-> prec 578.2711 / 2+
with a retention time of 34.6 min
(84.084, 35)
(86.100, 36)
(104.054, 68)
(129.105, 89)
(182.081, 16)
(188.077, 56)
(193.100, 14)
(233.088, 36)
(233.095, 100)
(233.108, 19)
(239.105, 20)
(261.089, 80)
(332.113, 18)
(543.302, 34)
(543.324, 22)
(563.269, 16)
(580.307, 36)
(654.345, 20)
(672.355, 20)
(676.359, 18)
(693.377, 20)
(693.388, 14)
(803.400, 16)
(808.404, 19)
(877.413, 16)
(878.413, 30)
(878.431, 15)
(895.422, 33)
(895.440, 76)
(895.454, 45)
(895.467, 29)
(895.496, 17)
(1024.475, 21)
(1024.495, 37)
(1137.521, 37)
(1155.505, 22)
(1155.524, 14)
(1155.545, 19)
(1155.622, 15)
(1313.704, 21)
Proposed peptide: MESDIKVNGY
Est. probability: 99%
PTMs: none
Molecular formula: C49H78N12O18S
Calculated monoisotopic mass: 1154.5278 Da
Precursor mass error: -0.1 ppm
Matched intensity: 38%
Backbone bonds with an ion: 8 of 9
Measured neutral mass: 1154.528 Da
Stretches of unproven order: K6-V7
Explained peaks: 104.054 is imm M, 182.081 is y1, 233.095 is a2, 239.105 is y2, 261.089 is b2, 580.307 is y5, 676.359 is y6-NH3, 693.388 is y6, 803.400 is b7, 808.404 is y7, 878.431 is y8-NH3, 895.454 is y8, 1024.495 is y9

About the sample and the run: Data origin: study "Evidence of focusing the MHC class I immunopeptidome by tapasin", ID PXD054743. Taxon: Homo sapiens. Sample conditions: strain: LCL 721.220; material: B-lymphoblast cell line; genotype: HLA-B*44:02 with tapasin; extract: MHC class I immunoaffinity purified peptides, acid eluted; fraction: 2. The peptides went into the measurement without being digested by a protease. Instrument used: TripleTOF 5600.